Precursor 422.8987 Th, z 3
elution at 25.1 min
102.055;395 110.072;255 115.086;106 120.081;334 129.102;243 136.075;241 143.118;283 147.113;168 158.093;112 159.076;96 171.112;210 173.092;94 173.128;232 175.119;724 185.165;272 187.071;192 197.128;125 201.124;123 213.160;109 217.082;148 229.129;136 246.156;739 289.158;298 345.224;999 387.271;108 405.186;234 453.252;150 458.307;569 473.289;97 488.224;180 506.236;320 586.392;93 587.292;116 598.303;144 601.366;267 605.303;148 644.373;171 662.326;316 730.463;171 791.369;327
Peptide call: EGVHTVGELVAR (prob. 0.99)
Molecular formula: C54H91N17O18
Calculated mass: 1265.6728 Da
Mass error: +1.2 ppm
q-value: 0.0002
Protein match: DNA-directed RNA polymerase subunit alpha (rpoA, P9WGZ1)
Location: 267-278
Taxon: Mycobacterium tuberculosis
Interpreted peaks:
y1 +R	175.12
y2 +A	246.16
y3 +V	345.22
y4 +L	458.31
y6 +GE	644.37
b2 +EG	187.07
y1-NH3	158.09
y2-NH3	229.13
b5-H2O	506.24
b6-H2O	605.30
b7-H2O	662.33
b8-H2O	791.37
a1	102.06
a2	159.08
internal VA-CO	143.12
internal VA	171.11
internal TV-CO	173.13
internal LV-CO	185.17
internal TV	201.12
internal LV	213.16
imm. H	110.07

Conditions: Species in the dataset: Homo sapiens and Mycobacterium tuberculosis H37Rv. Conditions of this sample: material: exhaled breath condensate; extract: total protein, trypsin digest. Proteins were proteolysed with trypsin. Which instrument? Q Exactive HF-X.